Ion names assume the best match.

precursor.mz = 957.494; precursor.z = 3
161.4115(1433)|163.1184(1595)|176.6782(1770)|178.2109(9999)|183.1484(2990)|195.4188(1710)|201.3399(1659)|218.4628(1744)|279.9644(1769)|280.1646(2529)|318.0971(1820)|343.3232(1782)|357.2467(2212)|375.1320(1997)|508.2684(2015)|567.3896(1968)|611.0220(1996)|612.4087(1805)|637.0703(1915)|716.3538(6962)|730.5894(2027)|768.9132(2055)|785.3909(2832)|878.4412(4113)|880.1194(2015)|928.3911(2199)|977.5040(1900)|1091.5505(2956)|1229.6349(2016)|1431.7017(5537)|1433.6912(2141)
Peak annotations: [(357.2467, "y3 +PIK"), (878.4412, "y7"), (977.5040, "y8 +V"), (1091.5505, "y9 +N"), (1431.7017, "y12 +PGW"), (716.3538, "y12++"), (785.3909, "b8"), (1229.6349, "b12"), (375.1320, "internal-C[Carbamidomethyl]VD")]
Peptide call: LFGPGNQAPLSFPIPGWNVC[Carbamidomethyl]VDFPIK
Estimated probability: 90%
Mods: carbamidomethylation on C20; Chemical formula: C137H200N32O34S; Calculated monoisotopic mass: 2869.4625 Da; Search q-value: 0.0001; Source protein: Decaprenylphosphoryl-beta-D-ribose oxidase (dprE1, A0R607); Organism: Mycolicibacterium smegmatis; Order taken from the database: L1-A8, P9-F12, P13-I14, P15-W17, C20-F23, P24-K26

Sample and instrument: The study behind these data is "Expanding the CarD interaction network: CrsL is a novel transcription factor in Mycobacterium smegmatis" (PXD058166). Sample organism: Mycolicibacterium smegmatis. Recorded for this sample: material: cells; genotype: ApeB-FLAG; treatment: anhydrotetracycline induction; dose: 10 ng/mL anhydrotetracycline; time: stationary phase (24 h); medium: Middlebrook 7H9 with 0.2% glycerol and 0.05% Tween 80; extract: anti-FLAG immunoprecipitation eluate. The protease used was trypsin. Tandem mass spectra were obtained on Orbitrap Fusion Lumos by means of HCD fragmentation.